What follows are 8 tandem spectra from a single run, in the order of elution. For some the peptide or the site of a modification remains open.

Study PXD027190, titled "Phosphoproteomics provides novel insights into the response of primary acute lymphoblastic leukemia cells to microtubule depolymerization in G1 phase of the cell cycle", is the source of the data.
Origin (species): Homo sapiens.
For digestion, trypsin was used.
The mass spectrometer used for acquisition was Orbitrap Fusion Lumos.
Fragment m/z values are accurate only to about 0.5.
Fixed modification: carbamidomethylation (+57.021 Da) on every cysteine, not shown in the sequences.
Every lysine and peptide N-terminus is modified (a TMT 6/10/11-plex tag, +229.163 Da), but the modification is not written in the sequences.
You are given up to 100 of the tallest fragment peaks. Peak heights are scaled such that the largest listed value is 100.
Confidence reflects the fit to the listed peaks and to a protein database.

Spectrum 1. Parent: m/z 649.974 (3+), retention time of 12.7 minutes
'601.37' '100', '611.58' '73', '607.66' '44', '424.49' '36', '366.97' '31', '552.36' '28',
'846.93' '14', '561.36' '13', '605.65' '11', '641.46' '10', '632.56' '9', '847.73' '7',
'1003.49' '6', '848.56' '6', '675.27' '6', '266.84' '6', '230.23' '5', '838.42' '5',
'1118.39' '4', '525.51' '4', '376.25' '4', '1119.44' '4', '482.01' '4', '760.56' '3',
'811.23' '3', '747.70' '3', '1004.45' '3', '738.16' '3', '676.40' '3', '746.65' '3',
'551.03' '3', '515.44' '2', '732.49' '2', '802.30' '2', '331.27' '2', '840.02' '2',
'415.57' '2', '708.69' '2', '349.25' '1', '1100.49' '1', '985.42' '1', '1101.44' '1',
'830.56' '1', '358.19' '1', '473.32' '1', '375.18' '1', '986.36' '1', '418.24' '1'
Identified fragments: 266.84 = y2++, 366.97 = y4++ or b5++, 376.25 = y1+, 418.24 = b2+, 424.49 = y5++, 482.01 = y6++, 515.44 = y2-NH3+, 525.51 = y7++, 675.27 = b4+, 676.40 = b4+ 13C, 738.16 = b12-H3PO4++, 760.56 = y12-H3PO4++, 1003.49 = b8-H3PO4+, 1004.45 = b8-H3PO4+ 13C
Shortlist:
1. TSQEGS(ph)SDDAERK 85%
2. TSQEGSS(ph)DDAERK 10%
3. TS(ph)QEGSSDDAERK 5%
Calculated monoisotopic mass: 1946.8988 Da; Protein match: Transcriptional regulator ATRX (ATRX, P46100); Residues: 870-882; Precursor neutral mass: 1946.900 Da

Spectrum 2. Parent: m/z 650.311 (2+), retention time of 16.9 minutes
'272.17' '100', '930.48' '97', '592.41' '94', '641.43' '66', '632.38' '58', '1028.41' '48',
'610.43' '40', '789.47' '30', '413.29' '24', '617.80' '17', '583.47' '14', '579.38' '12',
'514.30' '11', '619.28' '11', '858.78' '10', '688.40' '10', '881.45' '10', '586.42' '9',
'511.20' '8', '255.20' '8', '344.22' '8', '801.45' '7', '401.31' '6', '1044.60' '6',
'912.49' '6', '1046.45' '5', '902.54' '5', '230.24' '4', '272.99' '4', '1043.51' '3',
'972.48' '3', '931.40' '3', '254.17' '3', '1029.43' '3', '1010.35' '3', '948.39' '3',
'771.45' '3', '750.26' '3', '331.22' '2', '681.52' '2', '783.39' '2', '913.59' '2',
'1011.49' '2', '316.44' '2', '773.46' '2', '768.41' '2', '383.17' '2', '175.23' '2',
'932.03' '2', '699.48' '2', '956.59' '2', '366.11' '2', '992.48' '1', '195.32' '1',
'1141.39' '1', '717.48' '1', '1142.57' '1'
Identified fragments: 254.17 = y2-H2O+, 255.20 = y2-NH3+, 272.17 = y2+, 344.22 = b1+, 401.31 = y3+, 413.29 = b2-H3PO4+, 511.20 = b2+, 514.30 = y4+ or b3-H3PO4+, 641.43 = parent-H2O++, 688.40 = y6+ or b5-H3PO4+, 771.45 = y7-H2O+, 789.47 = y7+, 801.45 = b6-H3PO4+, 881.45 = b6-H2O+, 930.48 = b7-H3PO4+, 931.40 = b7-H3PO4+ 13C, 1010.35 = b7-H2O+, 1028.41 = b7+, 1029.43 = b7+ 13C
Shortlist:
1. NS(ph)TSSIEPR 98%
Calculated monoisotopic mass: 1298.6071 Da; Precursor neutral mass: 1298.607 Da

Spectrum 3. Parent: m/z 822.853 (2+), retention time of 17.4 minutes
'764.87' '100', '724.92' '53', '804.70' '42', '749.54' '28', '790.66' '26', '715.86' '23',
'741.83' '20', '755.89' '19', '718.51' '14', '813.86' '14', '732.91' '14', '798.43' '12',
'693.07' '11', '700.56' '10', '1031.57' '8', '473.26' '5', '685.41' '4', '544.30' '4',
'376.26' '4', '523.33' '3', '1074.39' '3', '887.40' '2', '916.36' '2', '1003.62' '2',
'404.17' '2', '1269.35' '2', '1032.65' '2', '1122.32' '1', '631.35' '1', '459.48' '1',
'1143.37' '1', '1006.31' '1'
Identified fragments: 404.17 = b2+, 473.26 = b3-H3PO4+, 523.33 = y2+, 544.30 = b4-H3PO4+, 631.35 = b5-H3PO4+, 749.54 = y4+, 798.43 = b6-H3PO4+, 813.86 = parent-H2O++, 1074.39 = y7+, 1122.32 = b8+, 1269.35 = b9+
Shortlist:
1. SSS(ph)ASS(ph)PEM(ox)K 70%
2. S(ph)SSASS(ph)PEM(ox)K 5%
3. SSSAS(ph)S(ph)PEM(ox)K 5%
4. SS(ph)SASS(ph)PEM(ox)K 5%
Protein match: Serine/arginine repetitive matrix protein 2 (SRRM2, Q9UQ35); Residues: 1419-1428; Precursor neutral mass: 1643.691 Da

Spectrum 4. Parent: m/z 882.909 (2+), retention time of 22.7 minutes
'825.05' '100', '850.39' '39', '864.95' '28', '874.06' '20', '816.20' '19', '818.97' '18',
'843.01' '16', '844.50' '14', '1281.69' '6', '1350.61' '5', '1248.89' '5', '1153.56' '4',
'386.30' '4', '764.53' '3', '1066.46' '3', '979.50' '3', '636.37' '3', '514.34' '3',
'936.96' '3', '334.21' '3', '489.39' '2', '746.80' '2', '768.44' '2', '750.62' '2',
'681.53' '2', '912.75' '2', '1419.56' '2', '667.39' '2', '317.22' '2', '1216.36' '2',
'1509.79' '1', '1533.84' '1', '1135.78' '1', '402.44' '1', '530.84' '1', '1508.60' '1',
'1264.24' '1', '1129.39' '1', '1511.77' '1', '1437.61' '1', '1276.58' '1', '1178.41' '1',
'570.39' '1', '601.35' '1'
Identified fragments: 317.22 = b1+, 386.30 = b2-H3PO4+, 489.39 = y5+, 514.34 = b3-H3PO4+, 601.35 = b4-H3PO4+, 636.37 = y6+, 764.53 = y7+, 768.44 = b5-H2O+, 874.06 = parent-H2O++, 979.50 = y9+, 1066.46 = y10+, 1153.56 = y11+, 1276.58 = b9+, 1281.69 = y12+, 1350.61 = y13-H3PO4+
Shortlist:
1. SS(ph)QSSSQQFSGIGR 95%
Calculated monoisotopic mass: 1763.8042 Da; Protein match: Probable ATP-dependent RNA helicase DDX17 (DDX17, Q92841); Residues: 671-684; Precursor neutral mass: 1763.803 Da

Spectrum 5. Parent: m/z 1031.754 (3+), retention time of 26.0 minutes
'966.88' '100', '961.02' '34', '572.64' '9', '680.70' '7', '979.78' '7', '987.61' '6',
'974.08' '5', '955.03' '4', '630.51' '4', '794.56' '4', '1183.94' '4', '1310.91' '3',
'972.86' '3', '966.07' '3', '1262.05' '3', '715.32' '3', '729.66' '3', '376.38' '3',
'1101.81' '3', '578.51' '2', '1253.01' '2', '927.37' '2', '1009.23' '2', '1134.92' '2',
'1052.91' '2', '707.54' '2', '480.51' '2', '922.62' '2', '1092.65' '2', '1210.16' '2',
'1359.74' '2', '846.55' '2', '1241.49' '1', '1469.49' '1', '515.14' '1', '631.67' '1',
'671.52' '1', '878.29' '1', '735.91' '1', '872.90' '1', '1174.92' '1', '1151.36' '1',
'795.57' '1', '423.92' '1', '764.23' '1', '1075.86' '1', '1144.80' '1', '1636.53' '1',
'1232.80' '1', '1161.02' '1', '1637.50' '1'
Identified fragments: 376.38 = y1+, 572.64 = b8-H3PO4++, 578.51 = y3+, 630.51 = b3+, 631.67 = b3+ 13C, 680.70 = b10-H3PO4++, 729.66 = b10++, 794.56 = y5+, 795.57 = y5+ 13C, 979.78 = y7+, 1009.23 = b15-H3PO4++, 1101.81 = b17-H3PO4++, 1183.94 = y19-H3PO4++, 1253.01 = b20-H3PO4++, 1310.91 = b21-H3PO4++, 1359.74 = b10-H3PO4+
Shortlist:
1. ERDSELS(ph)DTDS(ph)GCCLGQSESDK 75%
2. ERDS(ph)ELSDTDS(ph)GCCLGQSESDK 15%
Protein match: E3 ubiquitin-protein ligase UHRF1 (UHRF1, Q96T88); Residues: 85-106; Precursor neutral mass: 3092.240 Da

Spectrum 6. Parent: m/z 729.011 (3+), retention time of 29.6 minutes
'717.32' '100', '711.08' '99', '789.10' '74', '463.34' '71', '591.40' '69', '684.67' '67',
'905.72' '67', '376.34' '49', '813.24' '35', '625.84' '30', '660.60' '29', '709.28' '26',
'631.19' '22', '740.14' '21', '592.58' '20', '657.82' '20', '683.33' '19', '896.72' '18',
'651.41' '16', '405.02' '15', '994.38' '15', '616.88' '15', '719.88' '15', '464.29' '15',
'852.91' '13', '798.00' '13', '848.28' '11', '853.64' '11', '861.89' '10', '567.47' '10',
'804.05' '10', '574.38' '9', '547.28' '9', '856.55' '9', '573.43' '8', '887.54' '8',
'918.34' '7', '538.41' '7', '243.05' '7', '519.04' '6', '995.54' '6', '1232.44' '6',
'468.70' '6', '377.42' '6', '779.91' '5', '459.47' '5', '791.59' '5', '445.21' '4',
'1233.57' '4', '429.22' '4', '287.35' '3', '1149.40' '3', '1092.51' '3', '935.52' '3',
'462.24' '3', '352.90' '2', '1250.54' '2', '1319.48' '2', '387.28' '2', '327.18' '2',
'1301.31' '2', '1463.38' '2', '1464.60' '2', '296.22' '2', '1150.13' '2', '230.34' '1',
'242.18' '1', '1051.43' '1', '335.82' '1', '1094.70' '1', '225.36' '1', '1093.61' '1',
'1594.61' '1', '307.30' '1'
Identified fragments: 352.90 = y4++, 376.34 = y1+, 377.42 = y1+ 13C, 429.22 = b2+, 445.21 = y2-H2O+, 463.34 = y2+, 464.29 = y2+ 13C, 519.04 = y8++, 538.41 = y9-H2O++, 547.28 = y9++, 573.43 = y3-H2O+, 574.38 = y3-NH3+, 591.40 = y3+, 592.58 = y3+ 13C, 616.88 = b9-H2O++, 625.84 = b9++, 660.60 = b10-H2O++, 789.10 = b13-H2O++, 791.59 = y5+, 798.00 = b13++, 813.24 = b14-H3PO4++, 848.28 = y6+, 852.91 = b14-H2O++, 856.55 = b15-H3PO4++, 861.89 = b14++, 896.72 = b15-H2O++, 905.72 = b15++, 935.52 = y7+, 994.38 = b7-H3PO4+, 995.54 = b7-H3PO4+ 13C, 1051.43 = b8-H3PO4+, 1092.51 = b7+, 1149.40 = b8+, 1232.44 = b9-H2O+, 1233.57 = b9-H2O+ 13C, 1250.54 = b9+, 1594.61 = b13+
Shortlist:
1. AQS(ph)TDS(ph)LGTSGSLQSK 65%
2. AQST(ph)DS(ph)LGTSGSLQSK 20%
3. AQS(ph)T(ph)DSLGTSGSLQSK 15%
Protein match: Rab GTPase-binding effector protein 1 (RABEP1, Q15276); Residues: 405-420; Precursor neutral mass: 2184.011 Da

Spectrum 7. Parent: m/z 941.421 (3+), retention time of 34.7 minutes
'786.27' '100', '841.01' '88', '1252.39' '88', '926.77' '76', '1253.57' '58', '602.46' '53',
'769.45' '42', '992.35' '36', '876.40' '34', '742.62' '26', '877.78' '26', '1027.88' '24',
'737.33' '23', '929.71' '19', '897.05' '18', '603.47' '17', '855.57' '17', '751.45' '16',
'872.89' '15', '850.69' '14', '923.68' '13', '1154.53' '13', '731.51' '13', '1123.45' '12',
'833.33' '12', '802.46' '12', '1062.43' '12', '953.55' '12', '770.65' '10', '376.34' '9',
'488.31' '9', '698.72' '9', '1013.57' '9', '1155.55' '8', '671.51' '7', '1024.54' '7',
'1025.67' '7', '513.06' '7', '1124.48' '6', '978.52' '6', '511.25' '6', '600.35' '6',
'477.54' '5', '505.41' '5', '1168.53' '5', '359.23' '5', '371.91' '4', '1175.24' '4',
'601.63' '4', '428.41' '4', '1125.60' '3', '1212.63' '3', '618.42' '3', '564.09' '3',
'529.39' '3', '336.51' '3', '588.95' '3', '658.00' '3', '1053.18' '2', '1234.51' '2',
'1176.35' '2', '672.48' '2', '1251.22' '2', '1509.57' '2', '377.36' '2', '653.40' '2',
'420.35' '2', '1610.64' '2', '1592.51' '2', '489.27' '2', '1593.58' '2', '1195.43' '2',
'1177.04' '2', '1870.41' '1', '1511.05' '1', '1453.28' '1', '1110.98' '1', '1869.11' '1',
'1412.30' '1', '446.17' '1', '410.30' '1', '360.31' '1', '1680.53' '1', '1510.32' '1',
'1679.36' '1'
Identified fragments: 336.51 = y4-H3PO4++, 371.91 = y5-H3PO4++, 376.34 = y1+, 377.36 = y1+ 13C, 428.41 = y6-H3PO4++, 477.54 = y6++, 488.31 = b2+, 489.27 = b2+ 13C, 505.41 = y2+, 602.46 = y3+, 603.47 = y3+ 13C, 671.51 = y4-H3PO4+, 672.48 = y4-H3PO4+ 13C, 737.33 = y11++, 742.62 = y5-H3PO4+, 751.45 = y4-H2O+, 769.45 = y4+, 786.27 = y12++, 850.69 = y13++, 855.57 = y6-H3PO4+, 926.77 = b14-H2O++ or y7-H3PO4+, 953.55 = y6+, 978.52 = b16-H3PO4++, 992.35 = b15++, 1024.54 = y7+, 1027.88 = b16++, 1062.43 = b17-H3PO4++, 1123.45 = b7+, 1124.48 = b7+ 13C, 1154.53 = b8-H3PO4+, 1155.55 = b8-H3PO4+ 13C, 1175.24 = b19-H3PO4++, 1212.63 = y9+, 1234.51 = b8-H2O+, 1252.39 = b8+, 1253.57 = b8+ 13C, 1509.57 = b10+, 1610.64 = b11+
Shortlist:
1. EEPLS(ph)EEEPCTSTAIAS(ph)PEK 99%
Calculated monoisotopic mass: 2821.2424 Da; Protein match: Nucleolar protein 58 (NOP58, Q9Y2X3); Residues: 498-517; Precursor neutral mass: 2821.241 Da

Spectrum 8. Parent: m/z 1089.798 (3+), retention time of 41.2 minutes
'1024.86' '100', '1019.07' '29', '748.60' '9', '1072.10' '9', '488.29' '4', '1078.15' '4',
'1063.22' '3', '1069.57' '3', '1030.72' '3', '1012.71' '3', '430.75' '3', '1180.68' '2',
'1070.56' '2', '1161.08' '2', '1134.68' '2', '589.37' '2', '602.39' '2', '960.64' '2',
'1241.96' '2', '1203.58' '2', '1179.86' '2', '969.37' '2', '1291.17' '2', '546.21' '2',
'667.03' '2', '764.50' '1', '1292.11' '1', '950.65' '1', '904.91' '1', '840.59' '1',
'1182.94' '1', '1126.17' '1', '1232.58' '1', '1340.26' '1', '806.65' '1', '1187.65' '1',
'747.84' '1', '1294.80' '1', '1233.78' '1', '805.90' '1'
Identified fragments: 430.75 = y5++, 488.29 = y6++, 589.37 = y3+, 602.39 = y8++, 748.60 = y10++, 1134.68 = b8-H3PO4+
Shortlist:
1. NTFTAWS(ph)DEES(ph)DYEIDDRDVNK 80%
2. NT(ph)FTAWSDEES(ph)DYEIDDRDVNK 10%
3. NTFT(ph)AWSDEES(ph)DYEIDDRDVNK 10%
Protein match: La-related protein 1 (LARP1, Q6PKG0); Residues: 621-642; Precursor neutral mass: 3266.372 Da